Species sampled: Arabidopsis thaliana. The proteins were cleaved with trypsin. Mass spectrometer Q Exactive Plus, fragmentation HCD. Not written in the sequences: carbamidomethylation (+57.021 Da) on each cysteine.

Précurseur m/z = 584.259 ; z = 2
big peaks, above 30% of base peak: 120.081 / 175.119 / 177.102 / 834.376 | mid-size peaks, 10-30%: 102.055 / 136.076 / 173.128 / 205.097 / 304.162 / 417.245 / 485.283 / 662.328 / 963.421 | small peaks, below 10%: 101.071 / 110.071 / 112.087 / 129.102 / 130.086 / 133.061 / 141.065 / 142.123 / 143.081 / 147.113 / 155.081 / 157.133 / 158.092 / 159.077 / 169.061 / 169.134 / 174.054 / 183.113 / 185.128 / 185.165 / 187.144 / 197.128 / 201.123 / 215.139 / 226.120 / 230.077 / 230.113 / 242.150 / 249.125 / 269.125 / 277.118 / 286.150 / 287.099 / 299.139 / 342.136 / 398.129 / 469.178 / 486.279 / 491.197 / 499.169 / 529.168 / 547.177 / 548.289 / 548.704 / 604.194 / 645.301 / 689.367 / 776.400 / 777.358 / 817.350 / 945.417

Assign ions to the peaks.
{"175.119": "y1+", "304.162": "y2+", "417.245": "y3+", "548.289": "y4+", "662.328": "y5+", "777.358": "y6+", "834.376": "y7+", "963.421": "y8+", "205.097": "b2+", "158.092": "y1-NH3+", "286.150": "y2-H2O+", "645.301": "y5-NH3+", "817.350": "y7-NH3+", "945.417": "y8-H2O+", "177.102": "a2+", "230.077": "int DN", "249.125": "int FE-CO", "277.118": "int FE", "287.099": "int GDN", "102.055": "E immonium", "112.087": "R-NH3 immonium", "120.081": "F immonium"}

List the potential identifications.
GFEGDNMIER, probability 0.99